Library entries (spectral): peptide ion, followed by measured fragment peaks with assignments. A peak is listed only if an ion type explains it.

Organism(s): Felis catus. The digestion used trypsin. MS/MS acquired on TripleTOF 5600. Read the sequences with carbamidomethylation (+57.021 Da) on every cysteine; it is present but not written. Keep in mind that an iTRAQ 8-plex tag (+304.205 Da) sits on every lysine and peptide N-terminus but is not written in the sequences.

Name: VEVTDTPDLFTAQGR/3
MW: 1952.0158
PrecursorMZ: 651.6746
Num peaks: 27
158.094 92 y1-NH3
175.120 187 y1
185.092 99 int PD-CO
213.088 407 int PD
217.082 127 int TD
229.119 62 int EV
232.141 79 y2
326.173 111 int PDL
343.173 67 y3-NH3
360.201 76 y3
404.279 559 b1
431.234 232 y4
505.331 101 a2
532.283 417 y5
533.319 999 b2
604.389 61 a3
632.386 359 b3
662.329 51 y6-NH3
679.349 579 y6
715.428 73 b4-H2O
733.427 59 b4
792.442 396 y7
848.465 403 b5
907.471 155 y8
949.518 86 b6
1004.531 179 y9
1161.589 104 b8
Posterior probability: 99%

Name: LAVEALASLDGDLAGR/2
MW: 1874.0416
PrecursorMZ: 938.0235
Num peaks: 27
175.118 39 y1
286.147 25 y3-NH3
303.178 19 y3
305.210 69 intact tag
390.299 65 a1
416.262 210 y4
418.293 368 b1
461.337 19 a2
489.330 227 b2
560.401 20 a3
588.308 379 y6
588.393 96 b3
703.344 21 y7
717.440 109 b4
788.472 107 b5
816.426 20 y8
901.558 73 b6
903.460 60 y9
972.601 49 b7
974.493 113 y10
1087.572 49 y11
1158.606 89 y12
1287.646 137 y13
1287.757 31 b10
1386.721 109 y14
1457.768 273 y15
1875.042 999 prec
Posterior probability: 99%

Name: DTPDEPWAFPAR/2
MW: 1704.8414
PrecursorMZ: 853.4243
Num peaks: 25
175.120 65 y1
326.181 59 y3-NH3
343.210 70 y3
355.174 25 int PWA
420.238 340 b1
473.257 23 y4-NH3
490.273 28 y4
493.291 36 a2
503.272 44 b2-H2O
521.295 59 b2
561.309 29 y5
733.365 88 b4
844.385 28 b5-H2O
844.423 154 prec-H2O²⁺
844.445 189 y7
844.910 18 prec-NH3²⁺
862.415 49 b5
955.485 25 y8-H2O
973.491 174 y8
1071.472 17 y9-NH3
1185.584 173 y10
1216.565 17 b8
1286.610 113 y11
1363.638 24 b9
1705.847 999 prec
Posterior probability: 99%

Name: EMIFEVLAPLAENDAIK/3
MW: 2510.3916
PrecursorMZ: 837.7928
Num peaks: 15
282.180 174 int LAP
305.210 200 intact tag
434.253 388 b1
451.316 572 y1
537.304 75 a2
564.401 81 y2
635.433 141 y3
650.391 105 a3
678.375 619 b3
750.479 113 y4
825.455 92 b4
954.489 999 b5
1053.572 285 b6
1166.647 68 b7
1237.696 127 b8
Posterior probability: 90%